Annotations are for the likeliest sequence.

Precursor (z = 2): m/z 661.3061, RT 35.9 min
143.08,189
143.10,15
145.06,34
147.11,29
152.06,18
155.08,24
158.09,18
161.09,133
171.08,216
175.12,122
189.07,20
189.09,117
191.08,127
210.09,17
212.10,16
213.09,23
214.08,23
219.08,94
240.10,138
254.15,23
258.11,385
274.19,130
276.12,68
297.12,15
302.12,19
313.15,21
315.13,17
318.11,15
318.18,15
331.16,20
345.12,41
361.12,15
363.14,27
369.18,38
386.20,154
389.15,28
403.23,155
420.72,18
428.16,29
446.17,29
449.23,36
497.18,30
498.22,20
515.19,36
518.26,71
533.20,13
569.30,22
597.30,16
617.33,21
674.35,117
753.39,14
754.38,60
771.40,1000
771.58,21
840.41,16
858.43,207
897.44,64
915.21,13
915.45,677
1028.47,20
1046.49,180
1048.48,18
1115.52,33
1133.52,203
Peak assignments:
- internal GS, 145.06
- internal PG, 155.08
- y1-NH3, 158.09
- a2, 161.09
- b2-H2O, 171.08
- y1, 175.12
- internal MG, 189.07
- b2, 189.09
- internal SM-CO, 191.08
- internal SM, 219.08
- internal PGV, 254.15
- b3-H2O, 258.11
- y2, 274.19
- b3, 276.12
- internal SMGS, 363.14
- internal PGVD, 369.18
- y7(2+), 386.20
- b4-H2O, 389.15
- y3, 403.23
- y8-H2O(2+), 420.72
- b5-H2O, 446.17
- y9-H2O(2+), 449.23
- internal PGVDE, 498.22
- y4, 518.26
- b6-H2O, 533.20
- y5, 617.33
- y6, 674.35
- y7-H2O, 753.39
- y7-NH3, 754.38
- y7, 771.40
- y8, 858.43
- y9-H2O, 897.44
- y9, 915.45
- y10-H2O, 1028.47
- y10, 1046.49
- y11-H2O, 1115.52
- y11, 1133.52
Peptide call: STSMGSPGVDEVR
Assignment confidence: almost certain, 99%
Mods: none
Formula: C52H88N16O22S
Monoisotopic mass: 1320.5980 Da
Error: -0.3 ppm
Matched intensity: 85%
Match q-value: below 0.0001
Source protein: Acyl dehydratase with a MaoC-like domain (Rmet_0946, Q1LPU4)
Organism: Cupriavidus metallidurans
Neutral mass: 1320.598 Da
Residues whose order the peaks leave open: S1-T2

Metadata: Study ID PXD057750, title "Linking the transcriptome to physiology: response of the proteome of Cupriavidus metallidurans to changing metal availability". The sample material stems from Cupriavidus metallidurans CH34. Peptides were generated by digestion with trypsin. The peptide ions were fragmented by HCD; the mass spectrometer was Orbitrap Exploris 480.